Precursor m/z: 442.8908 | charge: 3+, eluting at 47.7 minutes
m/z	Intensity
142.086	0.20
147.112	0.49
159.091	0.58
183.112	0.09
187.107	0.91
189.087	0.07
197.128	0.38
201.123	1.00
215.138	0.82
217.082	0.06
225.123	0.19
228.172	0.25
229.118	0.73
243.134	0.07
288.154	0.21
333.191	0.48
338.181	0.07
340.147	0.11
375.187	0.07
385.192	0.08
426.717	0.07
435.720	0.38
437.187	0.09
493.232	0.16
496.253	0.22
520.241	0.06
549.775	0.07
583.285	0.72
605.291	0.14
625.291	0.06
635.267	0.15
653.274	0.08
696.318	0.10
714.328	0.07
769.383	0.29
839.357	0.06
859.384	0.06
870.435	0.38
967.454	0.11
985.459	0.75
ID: VEIDTK[Carboxymethyl]SYWK [outside chance]; VELDTK[Carboxymethyl]SYWK [outside chance]
Observed mass: 1325.651 Da
Interpreted peaks, assuming the first:
| m/z | ion |
|---|---|
| 147.112 | y(1) |
| 159.091 | imm(W) |
| 189.087 | internal-DT-CO |
| 201.123 | a(2) |
| 215.138 | internal-EI-CO |
| 217.082 | internal-DT |
| 225.123 | internal-EI-H2O |
| 229.118 | b(2) |
| 243.134 | internal-EI |
| 288.154 | internal-TK[Carboxymethyl] |
| 333.191 | y(2) |
| 375.187 | internal-TK[Carboxymethyl]S |
| 385.192 | y(5)++ |
| 426.717 | y(6)-H2O++ |
| 435.720 | y(6)++ |
| 493.232 | y(7)++ |
| 496.253 | y(3) |
| 549.775 | y(8)++ |
| 583.285 | y(4) |
| 605.291 | y(9)-H2O++ |
| 769.383 | y(5) |
| 870.435 | y(6) |
| 967.454 | y(7)-H2O |
| 985.459 | y(7) |

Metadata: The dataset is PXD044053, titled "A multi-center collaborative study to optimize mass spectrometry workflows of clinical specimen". The sample was taken from Homo sapiens. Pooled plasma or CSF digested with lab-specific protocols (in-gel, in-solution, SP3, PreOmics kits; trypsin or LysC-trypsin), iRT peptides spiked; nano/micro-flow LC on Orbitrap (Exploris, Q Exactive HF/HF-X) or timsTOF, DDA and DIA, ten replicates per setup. Digested with trypsin. Fragment ions were generated by HCD.